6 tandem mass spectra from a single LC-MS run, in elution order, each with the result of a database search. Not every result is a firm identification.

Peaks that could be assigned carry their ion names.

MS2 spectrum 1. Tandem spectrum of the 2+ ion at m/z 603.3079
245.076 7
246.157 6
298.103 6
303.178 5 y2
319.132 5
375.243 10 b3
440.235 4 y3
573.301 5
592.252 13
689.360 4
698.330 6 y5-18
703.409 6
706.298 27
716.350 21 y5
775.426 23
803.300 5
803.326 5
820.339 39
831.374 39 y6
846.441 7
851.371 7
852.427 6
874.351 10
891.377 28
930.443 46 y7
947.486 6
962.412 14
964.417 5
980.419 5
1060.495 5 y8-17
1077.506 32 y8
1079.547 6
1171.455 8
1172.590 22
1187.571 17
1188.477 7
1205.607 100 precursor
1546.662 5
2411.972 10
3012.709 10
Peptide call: KFVDEFHQR [0.99]
Modifications: none; Cleavages seen: 6 of 8

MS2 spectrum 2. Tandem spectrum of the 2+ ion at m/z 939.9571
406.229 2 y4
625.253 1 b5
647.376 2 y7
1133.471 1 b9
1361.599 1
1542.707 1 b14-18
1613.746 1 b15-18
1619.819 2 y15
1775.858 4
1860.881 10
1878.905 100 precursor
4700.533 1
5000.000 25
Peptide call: C(+57.02)VNHNHNWAVAGLSATK [0.90]
Modifications: carbamidomethylation on C1; Cleavages seen: 5 of 16

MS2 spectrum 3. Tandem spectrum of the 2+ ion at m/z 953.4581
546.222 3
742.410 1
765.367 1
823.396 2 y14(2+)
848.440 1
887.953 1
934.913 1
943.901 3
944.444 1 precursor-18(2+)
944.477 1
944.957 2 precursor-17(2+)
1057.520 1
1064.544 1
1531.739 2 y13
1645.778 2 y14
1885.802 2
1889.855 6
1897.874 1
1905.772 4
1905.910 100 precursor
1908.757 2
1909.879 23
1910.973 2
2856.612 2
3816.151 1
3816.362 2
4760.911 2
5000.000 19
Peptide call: YPNPEEGKETLEC(+57.02)AIR [0.60]; another sequence or form [0.40]

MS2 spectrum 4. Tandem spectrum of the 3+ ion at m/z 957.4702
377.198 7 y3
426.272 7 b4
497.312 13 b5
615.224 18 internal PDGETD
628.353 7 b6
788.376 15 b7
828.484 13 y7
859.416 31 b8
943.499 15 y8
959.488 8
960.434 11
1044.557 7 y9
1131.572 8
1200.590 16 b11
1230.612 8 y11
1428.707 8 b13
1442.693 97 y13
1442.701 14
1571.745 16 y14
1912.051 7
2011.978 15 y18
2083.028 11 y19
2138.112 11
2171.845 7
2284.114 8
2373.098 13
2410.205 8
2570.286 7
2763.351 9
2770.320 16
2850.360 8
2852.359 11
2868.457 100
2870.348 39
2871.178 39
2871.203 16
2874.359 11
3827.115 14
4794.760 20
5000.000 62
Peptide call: ALQIAMC(+57.02)APLMVEPDGETDPLQIAMR [0.99]
Modifications: carbamidomethylation on C7; Cleavages seen: 13 of 25

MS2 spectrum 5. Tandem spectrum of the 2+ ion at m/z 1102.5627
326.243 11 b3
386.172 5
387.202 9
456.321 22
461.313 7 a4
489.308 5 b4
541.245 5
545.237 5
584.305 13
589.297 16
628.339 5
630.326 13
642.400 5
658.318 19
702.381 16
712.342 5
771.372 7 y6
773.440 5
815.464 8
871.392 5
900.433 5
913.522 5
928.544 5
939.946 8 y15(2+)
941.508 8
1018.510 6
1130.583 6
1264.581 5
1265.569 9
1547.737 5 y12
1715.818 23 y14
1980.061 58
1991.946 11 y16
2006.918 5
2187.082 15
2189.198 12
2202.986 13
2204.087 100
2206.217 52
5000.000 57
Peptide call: VLLYPAFIDC(+57.02)LQTFDNFK [0.90]
Modifications: carbamidomethylation on C10; Cleavages seen: 5 of 17
Further peaks fit a co-eluting peptide: SWVDGIGSSSVLDEMWPLVK, charge 2, m/z 1103.06; its peaks: 456.321 y4, 545.237 b5, 642.400 y5, 658.318 b6, 773.440 y6

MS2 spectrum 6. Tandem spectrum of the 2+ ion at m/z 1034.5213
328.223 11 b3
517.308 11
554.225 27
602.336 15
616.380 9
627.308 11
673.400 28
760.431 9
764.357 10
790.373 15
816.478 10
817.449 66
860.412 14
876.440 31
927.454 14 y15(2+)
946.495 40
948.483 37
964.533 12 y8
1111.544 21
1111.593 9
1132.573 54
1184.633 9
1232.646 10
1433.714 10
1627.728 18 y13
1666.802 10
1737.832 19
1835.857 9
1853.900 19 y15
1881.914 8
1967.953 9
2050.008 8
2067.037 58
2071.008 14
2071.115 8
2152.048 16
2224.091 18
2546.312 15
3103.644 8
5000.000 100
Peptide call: TILLSC(+57.02)DDWFTIDDLLK [0.90]
Modifications: carbamidomethylation on C6; Cleavages seen: 4 of 16

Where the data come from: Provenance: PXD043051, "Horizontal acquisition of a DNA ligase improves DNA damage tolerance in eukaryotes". The origin of the sample is Adineta vaga. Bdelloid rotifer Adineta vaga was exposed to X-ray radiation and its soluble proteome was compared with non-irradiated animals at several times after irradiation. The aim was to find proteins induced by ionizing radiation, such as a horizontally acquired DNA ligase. Conditions of this sample: material: whole animal soluble protein extract. Digest: trypsin. Recorded on timsTOF Pro.